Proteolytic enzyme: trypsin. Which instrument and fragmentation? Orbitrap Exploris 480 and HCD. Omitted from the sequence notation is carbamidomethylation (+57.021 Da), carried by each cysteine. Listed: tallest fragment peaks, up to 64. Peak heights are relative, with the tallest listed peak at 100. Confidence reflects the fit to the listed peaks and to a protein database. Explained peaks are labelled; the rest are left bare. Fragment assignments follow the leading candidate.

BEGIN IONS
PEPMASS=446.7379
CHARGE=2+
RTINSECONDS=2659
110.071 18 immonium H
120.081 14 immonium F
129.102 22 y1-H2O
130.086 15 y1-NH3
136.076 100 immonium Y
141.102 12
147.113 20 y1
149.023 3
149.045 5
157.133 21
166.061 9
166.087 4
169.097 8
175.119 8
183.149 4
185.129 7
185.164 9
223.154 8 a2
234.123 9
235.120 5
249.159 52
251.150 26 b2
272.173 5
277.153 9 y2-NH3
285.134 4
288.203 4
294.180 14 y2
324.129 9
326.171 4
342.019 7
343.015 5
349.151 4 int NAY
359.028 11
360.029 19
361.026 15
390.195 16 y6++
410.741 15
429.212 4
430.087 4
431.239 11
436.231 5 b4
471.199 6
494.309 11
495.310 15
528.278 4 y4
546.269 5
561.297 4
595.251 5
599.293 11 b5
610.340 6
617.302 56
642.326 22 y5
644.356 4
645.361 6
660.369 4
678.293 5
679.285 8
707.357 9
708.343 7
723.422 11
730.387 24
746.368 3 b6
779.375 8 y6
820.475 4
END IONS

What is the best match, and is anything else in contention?
LHNAYFK
Probability: 0.99

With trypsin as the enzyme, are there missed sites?
The peptide contains none.

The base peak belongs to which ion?
m/z 136.076 is assigned as immonium Y, that is, the immonium ion of tyrosine.

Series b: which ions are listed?
b2, b4, b5 and b6.

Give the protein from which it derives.
Parvulin-like PPIase (RL4297, Q1MB98, Rhizobium johnstonii), residues 102 to 108; number of other genes with the same peptide: 17.